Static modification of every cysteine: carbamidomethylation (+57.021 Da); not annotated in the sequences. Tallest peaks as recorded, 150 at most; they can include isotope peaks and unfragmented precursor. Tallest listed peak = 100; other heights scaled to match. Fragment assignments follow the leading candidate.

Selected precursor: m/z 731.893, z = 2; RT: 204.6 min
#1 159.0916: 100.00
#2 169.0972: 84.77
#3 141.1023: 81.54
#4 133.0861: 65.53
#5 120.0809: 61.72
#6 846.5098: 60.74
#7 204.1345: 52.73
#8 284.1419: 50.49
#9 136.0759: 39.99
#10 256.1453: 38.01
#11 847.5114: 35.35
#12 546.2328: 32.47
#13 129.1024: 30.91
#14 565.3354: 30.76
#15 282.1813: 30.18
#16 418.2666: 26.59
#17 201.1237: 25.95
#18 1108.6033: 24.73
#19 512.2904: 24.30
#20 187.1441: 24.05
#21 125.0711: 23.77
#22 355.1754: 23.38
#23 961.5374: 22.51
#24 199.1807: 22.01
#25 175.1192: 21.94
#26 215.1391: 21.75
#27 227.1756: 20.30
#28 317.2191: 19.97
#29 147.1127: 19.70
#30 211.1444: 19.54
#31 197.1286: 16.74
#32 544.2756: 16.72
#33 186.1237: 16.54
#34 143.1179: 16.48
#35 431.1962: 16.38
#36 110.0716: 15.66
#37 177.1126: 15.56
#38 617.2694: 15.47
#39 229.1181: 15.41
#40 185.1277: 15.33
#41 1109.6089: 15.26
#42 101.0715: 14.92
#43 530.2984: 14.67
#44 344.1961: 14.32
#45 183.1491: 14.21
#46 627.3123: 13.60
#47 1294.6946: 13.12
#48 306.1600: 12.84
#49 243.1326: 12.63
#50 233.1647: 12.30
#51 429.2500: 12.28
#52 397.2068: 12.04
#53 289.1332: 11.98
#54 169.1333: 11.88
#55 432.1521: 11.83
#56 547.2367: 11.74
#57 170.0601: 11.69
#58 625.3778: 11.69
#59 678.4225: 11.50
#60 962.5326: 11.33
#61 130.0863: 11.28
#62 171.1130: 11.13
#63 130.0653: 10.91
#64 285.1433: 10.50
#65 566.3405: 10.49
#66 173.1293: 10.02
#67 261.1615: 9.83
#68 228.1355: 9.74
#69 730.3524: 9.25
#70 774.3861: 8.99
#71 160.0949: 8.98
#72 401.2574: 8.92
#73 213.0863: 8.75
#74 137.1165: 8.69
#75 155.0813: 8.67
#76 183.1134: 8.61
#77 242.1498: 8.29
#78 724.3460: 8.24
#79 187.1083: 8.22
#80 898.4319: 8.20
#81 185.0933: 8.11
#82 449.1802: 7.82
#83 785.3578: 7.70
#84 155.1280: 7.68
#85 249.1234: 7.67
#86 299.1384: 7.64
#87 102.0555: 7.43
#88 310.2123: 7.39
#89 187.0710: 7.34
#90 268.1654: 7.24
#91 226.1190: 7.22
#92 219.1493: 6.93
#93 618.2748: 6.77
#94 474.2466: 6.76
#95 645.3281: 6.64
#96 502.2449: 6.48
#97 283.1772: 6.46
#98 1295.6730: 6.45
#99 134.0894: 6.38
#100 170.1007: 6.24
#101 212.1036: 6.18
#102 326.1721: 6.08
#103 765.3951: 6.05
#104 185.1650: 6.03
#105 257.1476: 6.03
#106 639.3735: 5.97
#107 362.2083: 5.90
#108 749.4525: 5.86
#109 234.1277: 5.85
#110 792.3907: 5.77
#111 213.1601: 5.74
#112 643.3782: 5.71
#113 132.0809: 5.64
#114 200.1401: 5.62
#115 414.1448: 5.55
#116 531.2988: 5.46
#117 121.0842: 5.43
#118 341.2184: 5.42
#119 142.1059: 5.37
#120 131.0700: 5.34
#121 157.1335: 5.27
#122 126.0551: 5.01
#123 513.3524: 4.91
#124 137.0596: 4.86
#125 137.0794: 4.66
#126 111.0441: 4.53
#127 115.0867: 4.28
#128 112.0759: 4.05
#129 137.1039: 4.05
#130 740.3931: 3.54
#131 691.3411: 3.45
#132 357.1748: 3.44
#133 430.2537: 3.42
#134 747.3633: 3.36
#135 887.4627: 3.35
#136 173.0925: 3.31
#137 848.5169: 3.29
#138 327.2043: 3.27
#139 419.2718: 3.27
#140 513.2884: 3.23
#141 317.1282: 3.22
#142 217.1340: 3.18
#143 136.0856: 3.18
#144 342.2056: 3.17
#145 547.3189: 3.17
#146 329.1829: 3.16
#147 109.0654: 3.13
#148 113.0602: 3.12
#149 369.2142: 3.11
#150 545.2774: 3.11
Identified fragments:
imm F 120.0809
imm F 13C 121.0842
y1-H2O 129.1024
y1-NH3 130.0863
a2 141.1023
a2 13C 142.1059
y1 147.1127
imm W 159.0916
imm W 13C 160.0949
b2 169.0972
b2 13C 170.1007
y2-H2O 186.1237
y2-NH3 187.1083
y2 204.1345
int PAI 282.1813
y3 317.2191
int IFT-H2O 344.1961
b3 355.1754
int IFT 362.2083
int DPAI 397.2068
y4 418.2666
y4 13C 419.2718
int PAIF 429.2500
int PAIF 13C 430.2537
int FDPA 431.1962
int WFD 449.1802
a4 474.2466
b4 502.2449
int PAIFT 530.2984
int PAIFT 13C 531.2988
int PWFD 546.2328
int PWFD 13C 547.2367
y5-H2O 547.3189
y5 565.3354
y5 13C 566.3405
b5 617.2694
b5 13C 618.2748
int PAIFTI 643.3782
y6 678.4225
y7 749.4525
b7 785.3578
y8 846.5098
y8 13C 847.5114
y8 13C2 848.5169
y9 961.5374
y9 13C 962.5326
y10 1108.6033
y10 13C 1109.6089
y11 1294.6946
Peptide matches:
1. APWFDPAIFTIGK: very strong, 99%
Elemental formula: C73H103N15O17 | Theoretical neutral mass: 1461.7656 Da | Explained intensity: 49% | Protein: GMP synthase [glutamine-hydrolyzing] (GMPS, P49915) | Residues: 86-98 | Organism: Homo sapiens | Stretches of unproven order: A1-P2

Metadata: Organism of origin: Homo sapiens. Sample conditions: material: breast tumour tissue (FFPE) spiked with super-SILAC mix. Tandem mass spectra were obtained by HCD.